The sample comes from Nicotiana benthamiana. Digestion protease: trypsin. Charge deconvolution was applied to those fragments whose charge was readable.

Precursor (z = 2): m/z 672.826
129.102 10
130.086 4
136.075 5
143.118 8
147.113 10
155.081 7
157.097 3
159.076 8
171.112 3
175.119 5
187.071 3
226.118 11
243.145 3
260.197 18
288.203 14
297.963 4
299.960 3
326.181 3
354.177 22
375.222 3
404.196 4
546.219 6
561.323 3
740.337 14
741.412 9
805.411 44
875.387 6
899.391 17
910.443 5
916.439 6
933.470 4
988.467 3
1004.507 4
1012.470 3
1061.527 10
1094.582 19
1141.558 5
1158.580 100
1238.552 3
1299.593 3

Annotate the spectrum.
y1 = 147.113, y2 = 260.197, y3 = 375.222, y5 = 561.323, y7 = 805.411, y8 = 933.470, y9 = 1004.507, y10 = 1061.527, y11 = 1158.580, b2 = 187.071, y1-H2O = 129.102, y1-NH3 = 130.086, y7-CH4SO = 741.412, y8-NH3 = 916.439, y11-CH4SO = 1094.582, y11-NH3 = 1141.558, a2 = 159.076, internal PG = 155.081, internal QP = 226.118, internal PGAQ = 354.177, internal PM[Oxidation]SVD = 546.219

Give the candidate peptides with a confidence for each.
DAPGAQPM[Oxidation]SVDIK 99%

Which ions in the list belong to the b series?
b2.

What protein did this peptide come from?
Uncharacterized protein LOC104228433 (LOC104228433, A0A1U7WWZ3, Nicotiana sylvestris), residues 85 to 97; number of other genes with the same peptide: 1.